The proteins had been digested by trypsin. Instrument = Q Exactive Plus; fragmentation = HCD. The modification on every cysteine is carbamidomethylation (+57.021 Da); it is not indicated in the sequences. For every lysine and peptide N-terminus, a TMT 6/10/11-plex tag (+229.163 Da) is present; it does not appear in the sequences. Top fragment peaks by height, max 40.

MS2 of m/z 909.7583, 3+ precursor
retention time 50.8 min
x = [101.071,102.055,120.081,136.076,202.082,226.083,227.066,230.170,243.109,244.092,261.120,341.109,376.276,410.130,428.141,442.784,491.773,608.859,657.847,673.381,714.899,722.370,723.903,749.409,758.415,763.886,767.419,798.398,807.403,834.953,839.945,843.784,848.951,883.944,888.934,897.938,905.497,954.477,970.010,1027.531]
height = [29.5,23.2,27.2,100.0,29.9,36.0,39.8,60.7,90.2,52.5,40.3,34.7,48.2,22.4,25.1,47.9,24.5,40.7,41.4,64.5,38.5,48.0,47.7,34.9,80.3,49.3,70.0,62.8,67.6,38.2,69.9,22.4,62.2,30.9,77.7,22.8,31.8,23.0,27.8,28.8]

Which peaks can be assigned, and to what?
261.120 -> y2, 491.773 -> b4 2+, 657.847 -> b7 2+, 722.370 -> b8 2+, 897.938 -> b11 2+, 954.477 -> b12 2+, 243.109 -> y2-H2O, 244.092 -> y2-NH3, 442.784 -> b4-H3PO4 2+, 608.859 -> b7-H3PO4 2+, 673.381 -> b8-H3PO4 2+, 723.903 -> b9-H3PO4 2+, 763.886 -> b9-H2O 2+, 767.419 -> b10-H3PO4 2+, 807.403 -> b10-H2O 2+, 848.951 -> b11-H3PO4 2+, 888.934 -> b11-H2O 2+, 905.497 -> b12-H3PO4 2+, 970.010 -> b13-H3PO4 2+, 1027.531 -> b14-H3PO4 2+, 202.082 -> NS internal, 101.071 -> Imm-Q, 102.055 -> Imm-E, 120.081 -> Imm-F, 136.076 -> Imm-Y, 230.170 -> whole tag

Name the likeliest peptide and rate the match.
{"KLS(ph)DFGQETSYIEDNSNQN": 0.99}

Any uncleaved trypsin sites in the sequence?
n = 1; after K1.

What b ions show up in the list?
b4, b7, b8, b11 and b12.